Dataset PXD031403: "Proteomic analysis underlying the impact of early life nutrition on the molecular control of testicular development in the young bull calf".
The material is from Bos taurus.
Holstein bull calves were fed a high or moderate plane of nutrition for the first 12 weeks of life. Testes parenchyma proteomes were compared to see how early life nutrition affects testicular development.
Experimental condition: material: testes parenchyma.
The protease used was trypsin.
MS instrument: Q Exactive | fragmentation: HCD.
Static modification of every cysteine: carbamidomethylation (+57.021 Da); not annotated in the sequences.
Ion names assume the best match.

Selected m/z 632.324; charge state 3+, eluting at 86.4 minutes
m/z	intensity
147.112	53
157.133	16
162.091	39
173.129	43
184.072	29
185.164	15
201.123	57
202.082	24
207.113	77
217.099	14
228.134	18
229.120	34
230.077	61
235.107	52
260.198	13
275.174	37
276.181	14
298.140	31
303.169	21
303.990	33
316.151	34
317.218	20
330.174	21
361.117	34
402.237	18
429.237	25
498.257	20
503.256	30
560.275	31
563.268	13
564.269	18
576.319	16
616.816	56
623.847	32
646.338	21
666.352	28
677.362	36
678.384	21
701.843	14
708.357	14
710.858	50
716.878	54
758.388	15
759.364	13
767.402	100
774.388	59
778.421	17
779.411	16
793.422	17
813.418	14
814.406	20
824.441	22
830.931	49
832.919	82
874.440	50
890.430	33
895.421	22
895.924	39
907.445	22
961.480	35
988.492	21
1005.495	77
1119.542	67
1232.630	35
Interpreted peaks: y1+ at 147.112 | y5+ at 678.384 | y6+ at 793.422 | y8+ at 1005.495 | y8++ at 503.256 | y9+ at 1119.542 | y9++ at 560.275 | y10+ at 1232.630 | y10++ at 616.816 | y11++ at 666.352 | y12++ at 716.878 | y13++ at 774.388 | y14++ at 830.931 | y15++ at 874.440 | b2+ at 235.107 | b5+ at 564.269 | y7-H2O+ at 890.430 | y12-NH3++ at 708.357 | b2-H2O+ at 217.099 | a2+ at 207.113 | internal-SL-CO at 173.129 | internal-SL at 201.123 | internal-IN at 228.134 | internal-LD at 229.120 | internal-SLD-H2O at 298.140 | internal-SLD at 316.151 | internal-LDTV at 429.237
ID: FSLDTVINPDDRVFEK
Certainty: very strong
Elemental formula: C85H131N21O28
Monoisotopic mass: 1893.9472 Da
Explained intensity: 51%
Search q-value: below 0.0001
Protein match: Iron-sulfur cluster assembly 2 homolog, mitochondrial (ISCA2, Q2TBG7)
Location: 84-99
Taxon: Bos taurus
Precursor neutral mass: 1893.950 Da
Order not shown by the fragments: P9-D10, R12-E15
Likely interfering peptide: NDMLERVEETTMQGLK/3 at m/z 631.97, with b2+ at 230.077 | y2+ at 260.198 | y3+ at 317.218 | b3+ at 361.117 | y5+ at 576.319 | y6+ at 677.362